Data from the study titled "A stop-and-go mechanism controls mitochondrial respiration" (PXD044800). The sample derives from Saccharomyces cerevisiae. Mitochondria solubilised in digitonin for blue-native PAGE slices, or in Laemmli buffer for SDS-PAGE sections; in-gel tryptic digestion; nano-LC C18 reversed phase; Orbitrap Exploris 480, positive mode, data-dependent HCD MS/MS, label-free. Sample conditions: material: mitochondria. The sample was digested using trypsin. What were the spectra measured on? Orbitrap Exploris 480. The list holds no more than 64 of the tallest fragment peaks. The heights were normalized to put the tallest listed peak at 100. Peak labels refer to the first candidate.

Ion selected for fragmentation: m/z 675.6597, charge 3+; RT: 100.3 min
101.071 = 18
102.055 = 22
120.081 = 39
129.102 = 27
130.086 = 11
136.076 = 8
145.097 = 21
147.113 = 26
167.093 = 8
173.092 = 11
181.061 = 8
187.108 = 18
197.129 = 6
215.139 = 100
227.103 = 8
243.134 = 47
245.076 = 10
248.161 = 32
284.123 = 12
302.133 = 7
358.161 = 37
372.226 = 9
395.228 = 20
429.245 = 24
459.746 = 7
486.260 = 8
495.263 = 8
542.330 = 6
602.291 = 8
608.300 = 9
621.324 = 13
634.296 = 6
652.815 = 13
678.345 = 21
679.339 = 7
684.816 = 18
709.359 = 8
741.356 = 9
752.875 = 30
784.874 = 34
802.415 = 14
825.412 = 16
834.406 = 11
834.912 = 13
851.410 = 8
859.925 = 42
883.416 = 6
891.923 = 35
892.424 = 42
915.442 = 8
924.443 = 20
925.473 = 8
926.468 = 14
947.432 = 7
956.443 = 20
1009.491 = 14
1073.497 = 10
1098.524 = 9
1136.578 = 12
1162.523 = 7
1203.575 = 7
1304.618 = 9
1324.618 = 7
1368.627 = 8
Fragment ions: 102.055 E immonium, 120.081 F immonium, 129.102 y1-H2O, 130.086 y1-NH3, 147.113 y1, 187.108 internal-VS, 215.139 a2, 227.103 internal-PE, 243.134 b2, 245.076 internal-ED, 248.161 y2, 284.123 internal-GPE, 302.133 internal-DVS, 358.161 b3, 395.228 y3, 602.291 y10-CH4SO++, 621.324 y5, 634.296 y10++, 652.815 y11-CH4SO++, 678.345 y6, 684.816 y11++, 709.359 y12-CH4SO++, 741.356 y12++, 752.875 y13-CH4SO++, 784.874 y13++, 825.412 y7, 834.406 y14++, 834.912 y14++ M+1, 859.925 y15-CH4SO++, 883.416 y15-NH3++, 891.923 y15++, 892.424 y15++ M+1, 924.443 y16-CH4SO++, 926.468 y8, 947.432 y16-H2O++, 956.443 y16++, 1073.497 y9, 1203.575 y10-CH4SO, 1304.618 y11-CH4SO, 1368.627 y11
Ranked matches:
1. LEDVSITH(+57.02)M(+15.99)TFGPEFTK (90%)
Modified residues: carbamidomethylation on H8 and oxidation on M9; Monoisotopic mass: 2023.9561 Da; Share of listed intensity explained: 77%; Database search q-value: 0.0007; Source protein: Prohibitin-1 (PHB1, P40961); Protein positions: 167-183; Precursor neutral mass: 2023.957 Da